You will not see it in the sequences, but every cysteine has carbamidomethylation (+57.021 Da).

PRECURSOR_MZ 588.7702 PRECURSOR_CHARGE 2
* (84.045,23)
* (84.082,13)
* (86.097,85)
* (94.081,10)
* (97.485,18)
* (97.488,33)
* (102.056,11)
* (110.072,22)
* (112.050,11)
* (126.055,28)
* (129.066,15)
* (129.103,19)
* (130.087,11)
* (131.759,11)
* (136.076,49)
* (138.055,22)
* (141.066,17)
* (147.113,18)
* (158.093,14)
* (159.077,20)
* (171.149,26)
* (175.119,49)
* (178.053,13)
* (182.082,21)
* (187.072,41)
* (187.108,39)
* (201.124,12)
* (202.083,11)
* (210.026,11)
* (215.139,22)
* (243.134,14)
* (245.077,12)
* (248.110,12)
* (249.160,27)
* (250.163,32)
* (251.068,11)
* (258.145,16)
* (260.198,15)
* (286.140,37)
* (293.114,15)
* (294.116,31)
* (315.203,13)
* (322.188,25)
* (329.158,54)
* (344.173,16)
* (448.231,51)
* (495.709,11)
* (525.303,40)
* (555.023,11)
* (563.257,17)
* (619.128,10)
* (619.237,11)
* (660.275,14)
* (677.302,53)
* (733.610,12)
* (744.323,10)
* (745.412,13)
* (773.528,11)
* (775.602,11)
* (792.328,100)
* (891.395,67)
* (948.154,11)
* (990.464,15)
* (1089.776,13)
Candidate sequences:
1. ADVVDNDSWR - 99%
Chemical formula: C49H73N15O19
Error: +4.4 ppm
Matched intensity: 34%
Cleavages seen: 7 of 9
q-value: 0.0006
Annotation: y1-NH3+ 158.093 | a2+ 159.077 | y1+ 175.119 | b2+ 187.072 | a3+ 258.145 | b3+ 286.140 | y2-NH3+ 344.173 | y3+ 448.231 | y4+ 563.257 | y5-NH3+ 660.275 | y5+ 677.302 | y6+ 792.328 | y7+ 891.395 | y8+ 990.464

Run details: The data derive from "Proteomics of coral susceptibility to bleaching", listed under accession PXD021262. Protease used: trypsin. The mass spectrometer used was Q Exactive, with HCD as the fragmentation method.